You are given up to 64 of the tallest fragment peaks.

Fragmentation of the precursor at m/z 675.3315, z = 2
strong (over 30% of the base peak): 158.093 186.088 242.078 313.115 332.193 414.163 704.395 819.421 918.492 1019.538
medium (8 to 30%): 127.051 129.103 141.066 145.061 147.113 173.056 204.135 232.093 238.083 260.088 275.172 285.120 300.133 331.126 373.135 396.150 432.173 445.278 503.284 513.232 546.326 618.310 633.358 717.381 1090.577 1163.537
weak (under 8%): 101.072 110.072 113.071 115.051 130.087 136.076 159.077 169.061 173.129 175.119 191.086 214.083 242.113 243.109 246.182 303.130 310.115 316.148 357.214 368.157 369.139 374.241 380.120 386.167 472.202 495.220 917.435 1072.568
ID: N(+0.98)GSATVDASTLGAGK
Chance of being right: 0.98
Lower-ranked matches: -
Modifications: deamidation on N1; Molecular formula: C54H92N16O24; Theoretical neutral mass: 1348.6470 Da; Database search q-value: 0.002; Organism: Streptomyces rimosus; Precursor neutral mass: 1348.648 Da; Order not fixed by the main ion series: N1-G2
Assignments: 147.113 (y1), 204.135 (y2), 275.172 (y3), 332.193 (y4), 445.278 (y5), 546.326 (y6), 633.358 (y7), 704.395 (y8), 819.421 (y9), 918.492 (y10), 1019.538 (y11), 1090.577 (y12), 173.056 (b2), 260.088 (b3), 331.126 (b4), 432.173 (b5), 129.103 (y1-H2O), 130.087 (y1-NH3), 1072.568 (y12-H2O), 242.078 (b3-H2O), 313.115 (b4-H2O), 414.163 (b5-H2O), 513.232 (b6-H2O), 145.061 (a2), 232.093 (a3), 303.130 (a4), 141.066 (internal-SA-H2O), 159.077 (internal-SA), 186.088 (internal-GAG)

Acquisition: Organism(s): Streptomyces rimosus subsp. rimosus. Conditions of this sample: material: cells. For digestion, trypsin was used. The spectra were recorded on Q Exactive HF. Fragments with a clear isotope pattern were recalculated as singly charged ions.